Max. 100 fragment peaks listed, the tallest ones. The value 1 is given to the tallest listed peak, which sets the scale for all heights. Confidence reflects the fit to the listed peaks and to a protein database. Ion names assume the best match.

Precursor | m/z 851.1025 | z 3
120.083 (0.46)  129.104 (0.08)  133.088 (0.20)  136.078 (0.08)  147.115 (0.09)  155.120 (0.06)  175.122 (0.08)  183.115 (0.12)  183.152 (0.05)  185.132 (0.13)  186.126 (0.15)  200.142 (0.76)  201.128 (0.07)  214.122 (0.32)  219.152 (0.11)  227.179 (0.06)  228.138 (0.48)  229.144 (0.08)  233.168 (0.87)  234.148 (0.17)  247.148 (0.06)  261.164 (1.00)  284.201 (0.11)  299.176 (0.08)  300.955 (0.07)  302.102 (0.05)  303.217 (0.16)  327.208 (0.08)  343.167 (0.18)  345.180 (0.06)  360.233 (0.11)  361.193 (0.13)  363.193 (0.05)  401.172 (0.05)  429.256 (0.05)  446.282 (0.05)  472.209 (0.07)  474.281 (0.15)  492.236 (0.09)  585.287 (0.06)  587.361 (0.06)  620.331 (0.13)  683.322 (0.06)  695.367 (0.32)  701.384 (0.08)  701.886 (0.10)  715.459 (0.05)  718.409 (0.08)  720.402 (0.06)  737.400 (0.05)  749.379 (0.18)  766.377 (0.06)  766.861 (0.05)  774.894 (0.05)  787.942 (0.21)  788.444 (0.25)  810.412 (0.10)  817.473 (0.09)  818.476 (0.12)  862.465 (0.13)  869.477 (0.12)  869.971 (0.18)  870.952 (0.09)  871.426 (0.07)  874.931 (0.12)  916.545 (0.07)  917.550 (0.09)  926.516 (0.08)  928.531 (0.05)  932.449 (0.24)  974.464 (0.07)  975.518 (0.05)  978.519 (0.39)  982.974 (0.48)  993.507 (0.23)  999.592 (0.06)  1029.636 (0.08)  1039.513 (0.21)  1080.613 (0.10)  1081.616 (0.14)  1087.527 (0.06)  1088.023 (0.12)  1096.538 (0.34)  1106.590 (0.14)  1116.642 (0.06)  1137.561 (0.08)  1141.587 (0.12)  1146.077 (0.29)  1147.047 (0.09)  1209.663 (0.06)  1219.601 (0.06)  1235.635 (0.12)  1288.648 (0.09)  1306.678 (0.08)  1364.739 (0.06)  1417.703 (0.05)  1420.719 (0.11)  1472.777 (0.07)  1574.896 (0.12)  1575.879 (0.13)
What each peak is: y1 +K 147.115; y2 +S 234.148; y3 +E 363.193; y4 +E 492.236; y5 +K 620.331; y6 +E 749.379; y7 +I 862.465; y8 +M 993.507; y9 +I 1106.590; y10 +E 1235.635; y11 +A 1306.678; y12 +N 1420.719; y13^2 +Q 774.894; y14^2 +A 810.412; y15^2 +E 874.931; y16^2 +D 932.449; y17^2 +T 982.974; y18^2 +L 1039.513; y19^2 +N 1096.538; y20^2 +V 1146.077; y21^2 +F 1219.601; b2 +IF 261.164; b3 +V 360.233; b4 +N 474.281; b5 +L 587.361; y1-H2O 129.104; y3-H2O 345.180; y13-NH3^2 766.377; y17-NH3^2 974.464; y19-H2O^2 1087.527; y19-NH3^2 1088.023; y20-NH3^2 1137.561; a2 233.168; a4 446.282; int(VN-CO) 186.126; int(NL-CO) 200.142; int(VN) 214.122; int(FV-CO) 219.152; int(NL) 228.138; int(FV) 247.148; int(VNL) 327.208; int(FVN) 361.193; immonium F 120.083; int(NL) iso1 229.144
First choice: IFVNLTDEAQNAEIMIEKEESK (near certain, 99%)
Modified residues: none; Precursor mass error: +13.1 ppm; Share of listed intensity explained: 61%; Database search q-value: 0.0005; Protein: DNA-directed RNA polymerase subunit alpha (rpoA, A0A1D2KUK9); Specificity: one end was not made by the enzyme; Order not shown by the fragments: none

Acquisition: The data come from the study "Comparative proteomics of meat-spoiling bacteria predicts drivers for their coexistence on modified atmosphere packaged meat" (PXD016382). Peptides were produced with trypsin as the protease. Instrument: Q Exactive HF-X; fragmentation: HCD.